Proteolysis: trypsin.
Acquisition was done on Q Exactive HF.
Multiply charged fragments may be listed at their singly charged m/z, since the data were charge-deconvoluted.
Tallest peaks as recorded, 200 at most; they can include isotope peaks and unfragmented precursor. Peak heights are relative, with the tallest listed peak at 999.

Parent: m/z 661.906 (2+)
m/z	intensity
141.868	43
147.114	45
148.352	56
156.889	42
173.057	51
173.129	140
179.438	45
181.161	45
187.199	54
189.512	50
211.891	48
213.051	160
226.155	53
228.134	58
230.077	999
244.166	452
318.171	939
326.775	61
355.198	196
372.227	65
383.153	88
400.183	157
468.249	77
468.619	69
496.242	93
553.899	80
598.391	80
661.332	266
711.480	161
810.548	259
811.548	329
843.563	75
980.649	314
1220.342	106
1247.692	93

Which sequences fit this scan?
DNIGLVLLLQPK (0.99)

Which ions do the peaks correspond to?
  147.114 y1
  244.166 y2
  372.227 y3
  598.391 y5
  711.480 y6
  810.548 y7
  980.649 y9
  230.077 b2
  400.183 b4
  226.155 y2-18
  355.198 y3-17
  213.051 b2-17
  383.153 b4-17
  496.242 b5-17
  228.134 internal NI

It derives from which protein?
Protein angel homolog 2 (Angel2, Q8K1C0), residues 284 to 295.

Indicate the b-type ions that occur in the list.
b2 and b4.

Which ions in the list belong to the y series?
y1, y2, y3, y5, y6, y7 and y9.

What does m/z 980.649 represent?
m/z 980.649: y9, the last 9 residues (GLVLLLQPK), charge 1+.